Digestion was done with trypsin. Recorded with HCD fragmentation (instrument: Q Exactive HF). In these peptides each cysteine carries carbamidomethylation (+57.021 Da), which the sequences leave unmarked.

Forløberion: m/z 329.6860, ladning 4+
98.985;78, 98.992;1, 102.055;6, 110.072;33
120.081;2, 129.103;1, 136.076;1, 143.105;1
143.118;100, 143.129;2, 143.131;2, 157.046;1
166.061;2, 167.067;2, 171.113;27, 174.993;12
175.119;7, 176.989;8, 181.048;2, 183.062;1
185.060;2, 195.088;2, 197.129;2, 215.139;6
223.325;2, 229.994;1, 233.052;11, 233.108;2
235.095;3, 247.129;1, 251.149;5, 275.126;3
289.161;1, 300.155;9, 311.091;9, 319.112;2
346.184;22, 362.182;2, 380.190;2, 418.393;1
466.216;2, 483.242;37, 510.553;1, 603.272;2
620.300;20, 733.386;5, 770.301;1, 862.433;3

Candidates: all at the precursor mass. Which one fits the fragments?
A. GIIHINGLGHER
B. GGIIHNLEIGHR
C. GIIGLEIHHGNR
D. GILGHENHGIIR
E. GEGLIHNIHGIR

Answer: C
The matched b and y ions number 2 for A, 1 for B, 8 for C, 2 for D and 1 for E.

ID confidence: high
Peaks accounted for: 175.119 = y1 +R; 289.161 = y2 +N; 346.184 = y3 +G; 483.242 = y4 +H; 620.300 = y5 +H; 733.386 = y6 +I; 862.433 = y7 +E; 171.113 = b2 +GI; 466.216 = y4-NH3; 603.272 = y5-NH3; 143.118 = a2; 195.088 = internal HG; 247.129 = internal HH-CO; 251.149 = internal IH; 275.126 = internal HH; 300.155 = internal GLE; 362.182 = internal EIH-H2O; 380.190 = internal EIH; 102.055 = imm. E; 110.072 = imm. H